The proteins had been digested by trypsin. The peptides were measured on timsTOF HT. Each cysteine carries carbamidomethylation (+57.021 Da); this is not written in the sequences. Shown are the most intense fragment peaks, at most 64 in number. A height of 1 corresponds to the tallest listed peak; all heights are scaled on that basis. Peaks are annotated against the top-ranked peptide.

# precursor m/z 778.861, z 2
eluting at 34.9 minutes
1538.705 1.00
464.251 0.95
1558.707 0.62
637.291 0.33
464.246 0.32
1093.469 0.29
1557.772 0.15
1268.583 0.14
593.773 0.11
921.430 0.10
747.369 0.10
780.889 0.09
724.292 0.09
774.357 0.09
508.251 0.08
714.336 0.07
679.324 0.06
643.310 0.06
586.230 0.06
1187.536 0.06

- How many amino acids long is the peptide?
  It has 14 residues.

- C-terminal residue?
  K, lysine.

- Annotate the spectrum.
  y_4 464.25; y_10++ 593.77; y_11++ 643.31; y_13++ 714.34; b_5 508.25; b_6 637.29; b_7 774.36; b_8 921.43; b_10 1093.47; y_11-NH3 1268.58

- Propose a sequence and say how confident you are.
  EAAVHEHFGDPGYK
ID confidence: high, 99%